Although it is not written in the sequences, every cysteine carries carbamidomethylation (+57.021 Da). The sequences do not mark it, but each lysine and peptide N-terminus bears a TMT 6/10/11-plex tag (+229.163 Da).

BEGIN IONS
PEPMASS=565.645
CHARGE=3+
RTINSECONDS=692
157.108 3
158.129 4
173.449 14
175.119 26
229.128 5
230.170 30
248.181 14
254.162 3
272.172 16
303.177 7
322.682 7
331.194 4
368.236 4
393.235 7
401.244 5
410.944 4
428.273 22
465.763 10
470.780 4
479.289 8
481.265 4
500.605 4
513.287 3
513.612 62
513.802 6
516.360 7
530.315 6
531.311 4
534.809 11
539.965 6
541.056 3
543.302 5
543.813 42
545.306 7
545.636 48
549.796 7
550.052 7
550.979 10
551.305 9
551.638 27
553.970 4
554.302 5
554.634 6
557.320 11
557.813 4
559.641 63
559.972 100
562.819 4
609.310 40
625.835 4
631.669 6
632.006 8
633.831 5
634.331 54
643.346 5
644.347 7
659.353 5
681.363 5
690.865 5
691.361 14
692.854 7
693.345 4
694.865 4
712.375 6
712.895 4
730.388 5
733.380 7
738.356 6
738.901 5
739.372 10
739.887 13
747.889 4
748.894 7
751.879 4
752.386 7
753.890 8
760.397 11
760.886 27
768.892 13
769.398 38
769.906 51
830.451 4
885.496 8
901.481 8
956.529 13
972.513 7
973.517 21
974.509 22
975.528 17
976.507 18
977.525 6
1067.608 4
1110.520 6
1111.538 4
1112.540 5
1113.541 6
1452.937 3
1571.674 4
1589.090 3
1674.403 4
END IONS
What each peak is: 175.119 -> y1+ +R, 272.172 -> y2+ +P, 428.273 -> y3+ +R, 543.302 -> y4+ +D, 479.289 -> y6++ +GK, 543.813 -> y7++ +E, 393.235 -> b1+ +Y, 609.310 -> b3+ +TD, 738.356 -> b4+ +E, 634.331 -> b7++ +GKD, 712.375 -> b8++ +R, 157.108 -> y1-H2O+, 254.162 -> y2-H2O+, 470.780 -> y6-NH3++, 534.809 -> y7-H2O++, 643.346 -> y9-NH3++, 752.386 -> b9-NH3++, 559.641 -> precursor-H2O+++, 559.972 -> precursor-NH3+++, 530.315 -> internal GKD, 659.353 -> internal DEGK, 230.170 -> whole tag
Interpretation: YTDEGKDRPR (prob. 0.99)
Chemical formula: C67[13C]8H121N19[15N]2O23 | Intensity explained: 38% | Cleavages seen: 7 of 9 | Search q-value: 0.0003 | Measured neutral mass: 1693.913 Da | Order taken from the database: T2-D3, G5-K6

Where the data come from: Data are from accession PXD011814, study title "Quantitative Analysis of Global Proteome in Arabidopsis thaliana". The biological source of the sample is Arabidopsis thaliana. Conditions of this sample: material: seedling. The protease here was trypsin. The fragmentation method was HCD, and the measurements were made on Q Exactive.